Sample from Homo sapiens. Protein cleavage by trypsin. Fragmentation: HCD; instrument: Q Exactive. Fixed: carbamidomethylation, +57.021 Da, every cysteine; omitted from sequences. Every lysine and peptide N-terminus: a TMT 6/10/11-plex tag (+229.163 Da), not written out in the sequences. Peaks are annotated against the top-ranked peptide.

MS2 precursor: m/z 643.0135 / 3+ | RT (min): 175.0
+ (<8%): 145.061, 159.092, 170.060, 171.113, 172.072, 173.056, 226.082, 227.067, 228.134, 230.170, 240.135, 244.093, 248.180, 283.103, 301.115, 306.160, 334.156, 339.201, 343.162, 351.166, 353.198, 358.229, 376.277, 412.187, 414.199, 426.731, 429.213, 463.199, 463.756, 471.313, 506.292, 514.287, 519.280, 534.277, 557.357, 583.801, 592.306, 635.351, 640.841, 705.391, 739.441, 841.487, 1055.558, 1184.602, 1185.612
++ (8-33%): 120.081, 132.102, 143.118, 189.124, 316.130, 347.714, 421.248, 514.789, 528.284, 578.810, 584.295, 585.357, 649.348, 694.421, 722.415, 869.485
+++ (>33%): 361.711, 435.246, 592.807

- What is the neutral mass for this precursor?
  By the relation M = (m/z − 1.00728) × 3, M is 1926.019 Da.

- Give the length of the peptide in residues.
  14 amino acid residues.

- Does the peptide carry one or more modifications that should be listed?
  Modifications to report: none.

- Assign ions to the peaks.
  132.102 [y1 +I], 189.124 [y2 +G], 358.229 [b1 +Q], 471.313 [b2 +L], 585.357 [b3 +N], 722.415 [b4 +H], 361.711 [b4^2], 869.485 [b5 +F], 435.246 [b5^2], 1055.558 [b6 +W], 528.284 [b6^2], 1184.602 [b7 +E], 592.807 [b7^2], 649.348 [b8^2 +I], 171.113 [y2-18], 414.199 [y4-18], 705.391 [b4-17], 353.198 [b4-17^2], 426.731 [b5-17^2], 519.280 [b6-18^2], 583.801 [b7-18^2], 584.295 [b7-17^2], 640.841 [b8-17^2], 557.357 [a3], 694.421 [a4], 841.487 [a5], 145.061 [int DG-28], 173.056 [int DG], 228.134 [int LN], 244.093 [int QD], 301.115 [int QDG], 306.160 [int FW-28], 316.130 [int WE], 334.156 [int FW], 343.162 [int VQD], 429.213 [int WEI], 463.199 [int FWE], 120.081 [immonium F], 159.092 [immonium W], 230.170 [whole tag]

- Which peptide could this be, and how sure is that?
  QLNHFWEIVVQDGI
Match probability: 0.99

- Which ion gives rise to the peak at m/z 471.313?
  Ion: b2. m/z: 471.313. Corresponds to the first 2 residues (QL), charge 1+.

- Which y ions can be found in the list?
  y1 and y2.